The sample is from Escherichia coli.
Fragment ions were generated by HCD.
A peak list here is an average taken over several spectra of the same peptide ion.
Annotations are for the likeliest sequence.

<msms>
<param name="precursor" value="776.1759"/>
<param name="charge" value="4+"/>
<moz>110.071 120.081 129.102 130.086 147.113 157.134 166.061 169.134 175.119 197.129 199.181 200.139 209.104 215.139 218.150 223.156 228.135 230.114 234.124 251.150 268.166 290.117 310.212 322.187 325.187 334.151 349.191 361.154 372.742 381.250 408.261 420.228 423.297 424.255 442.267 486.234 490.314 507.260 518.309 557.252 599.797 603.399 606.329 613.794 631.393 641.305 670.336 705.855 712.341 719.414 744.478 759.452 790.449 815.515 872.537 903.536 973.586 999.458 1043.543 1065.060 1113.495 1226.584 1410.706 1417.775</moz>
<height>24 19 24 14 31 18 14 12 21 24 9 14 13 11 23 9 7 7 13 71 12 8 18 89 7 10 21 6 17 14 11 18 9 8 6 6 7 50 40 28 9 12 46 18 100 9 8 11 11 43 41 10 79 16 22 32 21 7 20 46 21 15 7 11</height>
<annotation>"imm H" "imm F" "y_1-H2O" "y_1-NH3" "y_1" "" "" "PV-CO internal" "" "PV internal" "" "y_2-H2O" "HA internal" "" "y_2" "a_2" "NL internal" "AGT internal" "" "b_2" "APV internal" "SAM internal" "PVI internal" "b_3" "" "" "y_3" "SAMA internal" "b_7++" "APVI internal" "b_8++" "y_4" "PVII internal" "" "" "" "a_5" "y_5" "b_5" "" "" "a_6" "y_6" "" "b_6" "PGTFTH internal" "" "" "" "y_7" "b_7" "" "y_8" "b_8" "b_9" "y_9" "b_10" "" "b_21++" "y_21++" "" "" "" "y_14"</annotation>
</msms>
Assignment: LHAPVIIAGTPGTFTHAGTENLLALVSAMAK [very strong, 99%]
Modified residues: none; Molecular formula: C140H229N37O40S; Cleavages seen: 19 of 30; Protein match: D-tagatose-1,6-bisphosphate aldolase subunit GatY (gatY, P0C8J6); Location: 41-71; Residues the ladder does not order: L1-H2, P4-V5, P11-A17, G18-N21